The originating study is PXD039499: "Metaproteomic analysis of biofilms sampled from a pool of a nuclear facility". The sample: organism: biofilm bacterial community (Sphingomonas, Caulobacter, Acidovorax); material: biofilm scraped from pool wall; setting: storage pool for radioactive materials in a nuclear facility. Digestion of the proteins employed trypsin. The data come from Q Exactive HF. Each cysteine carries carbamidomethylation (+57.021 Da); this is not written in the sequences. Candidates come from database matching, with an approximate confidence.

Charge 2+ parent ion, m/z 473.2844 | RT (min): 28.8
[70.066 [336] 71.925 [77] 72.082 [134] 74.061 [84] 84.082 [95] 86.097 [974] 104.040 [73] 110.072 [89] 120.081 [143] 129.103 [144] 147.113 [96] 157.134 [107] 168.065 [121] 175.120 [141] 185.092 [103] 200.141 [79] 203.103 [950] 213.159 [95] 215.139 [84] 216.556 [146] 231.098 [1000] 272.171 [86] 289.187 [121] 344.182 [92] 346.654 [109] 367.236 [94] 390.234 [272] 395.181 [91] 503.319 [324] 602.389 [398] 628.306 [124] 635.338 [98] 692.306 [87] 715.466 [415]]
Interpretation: TEIVITAAK
P(correct): 0.99
Other possibilities: none
Chemical formula: C42H76N10O14 | Calculated mass: 944.5542 Da | Bonds covered: 6 of 8 | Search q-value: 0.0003 | Residues the ladder does not order: T1-E2
Peak annotations:
[70.066 [336](?) 71.925 [77](?) 72.082 [134](immonium V) 74.061 [84](a1+) 84.082 [95](immonium K-NH3) 86.097 [974](immonium L/I) 104.040 [73](?) 110.072 [89](?) 120.081 [143](?) 129.103 [144](y1-H2O+) 147.113 [96](y1+) 157.134 [107](?) 168.065 [121](?) 175.120 [141](?) 185.092 [103](?) 200.141 [79](y2-H2O+) 203.103 [950](a2+) 213.159 [95](int. IV) 215.139 [84](int. IT) 216.556 [146](?) 231.098 [1000](b2+) 272.171 [86](?) 289.187 [121](y3+) 344.182 [92](b3+) 346.654 [109](?) 367.236 [94](?) 390.234 [272](y4+) 395.181 [91](?) 503.319 [324](y5+) 602.389 [398](y6+) 628.306 [124](?) 635.338 [98](?) 692.306 [87](?) 715.466 [415](y7+)]